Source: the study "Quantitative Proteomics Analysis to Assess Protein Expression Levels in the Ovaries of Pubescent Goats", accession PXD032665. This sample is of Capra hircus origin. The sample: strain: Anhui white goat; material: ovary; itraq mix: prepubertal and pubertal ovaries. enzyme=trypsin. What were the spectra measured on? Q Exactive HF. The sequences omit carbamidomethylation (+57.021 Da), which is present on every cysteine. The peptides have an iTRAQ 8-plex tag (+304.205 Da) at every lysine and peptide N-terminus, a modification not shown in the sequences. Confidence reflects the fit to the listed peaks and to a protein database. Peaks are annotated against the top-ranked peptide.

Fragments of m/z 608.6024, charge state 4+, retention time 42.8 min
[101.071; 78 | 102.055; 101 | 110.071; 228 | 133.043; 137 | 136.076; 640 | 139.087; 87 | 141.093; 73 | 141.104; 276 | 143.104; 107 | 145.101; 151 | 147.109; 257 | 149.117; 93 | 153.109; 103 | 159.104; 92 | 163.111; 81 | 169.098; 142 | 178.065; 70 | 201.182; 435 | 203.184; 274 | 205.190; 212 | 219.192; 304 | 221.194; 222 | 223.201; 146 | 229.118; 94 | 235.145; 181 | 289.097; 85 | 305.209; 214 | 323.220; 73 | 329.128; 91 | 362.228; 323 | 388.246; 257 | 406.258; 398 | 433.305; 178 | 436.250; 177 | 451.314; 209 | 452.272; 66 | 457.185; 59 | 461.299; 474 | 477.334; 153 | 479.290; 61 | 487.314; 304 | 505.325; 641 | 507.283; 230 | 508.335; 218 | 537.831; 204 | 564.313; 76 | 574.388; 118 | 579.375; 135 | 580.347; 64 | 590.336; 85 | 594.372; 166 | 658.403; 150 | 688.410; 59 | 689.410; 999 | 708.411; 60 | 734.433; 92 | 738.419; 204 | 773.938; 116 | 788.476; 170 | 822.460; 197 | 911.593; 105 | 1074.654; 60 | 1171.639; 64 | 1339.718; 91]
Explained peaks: 451.314: y1 +K; 508.335: y2 +G; 734.433: y4 +PE; 1074.654: y7 +AIR; 537.831: y7²⁺; 594.372: y8²⁺ +I; 658.403: y9²⁺ +Q; 738.419: y10²⁺ +C; 773.938: y11²⁺ +A; 822.460: y12²⁺ +P; 362.228: b1 +G; 461.299: b2 +V; 574.388: b3 +L; 689.410: b4 +D; 788.476: b5 +V; 1339.718: b10-H2O; 433.305: a2; 329.128: internal-PAC; 457.185: internal-PACQ; 101.071: immonium Q; 102.055: immonium E; 133.043: immonium C(cam); 305.209: tag ion
Best match: GVLDVPACQIAIRPEGK (confidence 99%)
Molecular formula: C93[13C]14H183N29[15N]2O30S; Precursor error: -3.0 ppm; Matched intensity: 39%; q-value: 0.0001; Source protein: 1-phosphatidylinositol 4,5-bisphosphate phosphodiesterase gamma (PLCG1, A0A452FZB7); Observed mass: 2430.380 Da; Stretches of unproven order: A11-R13, P14-E15